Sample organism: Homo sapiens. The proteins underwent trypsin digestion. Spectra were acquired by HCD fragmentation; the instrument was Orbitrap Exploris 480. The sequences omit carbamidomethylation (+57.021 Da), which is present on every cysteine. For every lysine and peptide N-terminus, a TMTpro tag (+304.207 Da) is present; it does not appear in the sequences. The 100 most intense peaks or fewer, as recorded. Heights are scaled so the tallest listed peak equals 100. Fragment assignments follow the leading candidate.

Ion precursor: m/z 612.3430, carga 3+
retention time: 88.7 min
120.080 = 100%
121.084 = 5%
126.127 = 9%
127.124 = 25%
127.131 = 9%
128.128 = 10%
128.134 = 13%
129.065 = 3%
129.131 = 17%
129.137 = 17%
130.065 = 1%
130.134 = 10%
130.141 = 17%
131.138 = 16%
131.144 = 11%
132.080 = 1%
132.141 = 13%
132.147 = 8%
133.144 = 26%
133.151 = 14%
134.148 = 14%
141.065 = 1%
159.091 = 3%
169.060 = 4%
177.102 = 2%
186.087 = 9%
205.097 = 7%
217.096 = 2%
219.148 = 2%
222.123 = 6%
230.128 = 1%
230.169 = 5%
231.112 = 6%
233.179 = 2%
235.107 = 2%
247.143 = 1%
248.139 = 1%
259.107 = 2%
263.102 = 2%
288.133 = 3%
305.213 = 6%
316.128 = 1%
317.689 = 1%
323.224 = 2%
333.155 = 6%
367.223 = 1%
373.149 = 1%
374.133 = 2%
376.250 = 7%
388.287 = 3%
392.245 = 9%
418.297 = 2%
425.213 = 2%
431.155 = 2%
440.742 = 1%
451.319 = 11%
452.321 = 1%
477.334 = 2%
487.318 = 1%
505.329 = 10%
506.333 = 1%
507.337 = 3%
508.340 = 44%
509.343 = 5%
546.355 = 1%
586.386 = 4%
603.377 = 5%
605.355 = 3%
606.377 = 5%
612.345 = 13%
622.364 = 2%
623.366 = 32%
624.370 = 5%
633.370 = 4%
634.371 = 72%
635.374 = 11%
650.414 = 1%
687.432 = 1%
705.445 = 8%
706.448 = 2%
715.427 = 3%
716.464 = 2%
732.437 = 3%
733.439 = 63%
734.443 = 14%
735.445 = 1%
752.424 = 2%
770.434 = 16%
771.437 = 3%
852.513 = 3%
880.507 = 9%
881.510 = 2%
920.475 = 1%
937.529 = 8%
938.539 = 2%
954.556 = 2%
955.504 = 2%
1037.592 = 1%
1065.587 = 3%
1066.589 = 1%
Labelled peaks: 451.319 = y1, 508.340 = y2, 623.366 = y3, 770.434 = y4, 392.245 = b1, 505.329 = b2, 634.371 = b3, 733.439 = b4, 880.507 = b5, 937.529 = b6, 1065.587 = b7, 605.355 = y3-H2O, 752.424 = y4-H2O, 487.318 = b2-H2O, 715.427 = b4-H2O, 477.334 = a2, 606.377 = a3, 705.445 = a4, 852.513 = a5, 1037.592 = a7, 612.345 = precursor 3+, 177.102 = FG-CO internal, 186.087 = GQ internal, 205.097 = FG internal, 219.148 = VF-CO internal, 235.107 = FN(deam)-CO internal, 247.143 = VF internal, 263.102 = FN(deam) internal, 333.155 = FGQ internal, 120.080 = Imm-F, 305.213 = intact tag, 126.127 = tag reporter, 127.124 = tag reporter, 127.131 = tag reporter, 128.128 = tag reporter, 128.134 = tag reporter, 129.131 = tag reporter, 129.137 = tag reporter, 130.134 = tag reporter, 130.141 = tag reporter, 131.138 = tag reporter, 131.144 = tag reporter, 132.141 = tag reporter, 132.147 = tag reporter, 133.144 = tag reporter, 133.151 = tag reporter, 134.148 = tag reporter, 121.084 = Imm-F isotope, 452.321 = y1 isotope, 506.333 = b2 isotope, 509.343 = y2 isotope, 624.370 = y3 isotope, 635.374 = b3 isotope, 706.448 = a4 isotope, 734.443 = b4 isotope, 735.445 = b4 2nd isotope, 771.437 = y4 isotope, 881.510 = b5 isotope, 938.539 = b6 isotope, 1066.589 = b7 isotope
Interpretation: SIEVFGQFN(deam)GK - 0.99
PTMs: deamidation on N9 | Molecular formula: C72[13C]14H133N15[15N]4O24 | Intensity explained: 88% | Cleavages seen: 10 of 10 | Source protein: Complement component C9 (C9, P02748) | Protein positions: 66-76 | Taxon: Homo sapiens | Precursor neutral mass: 1834.007 Da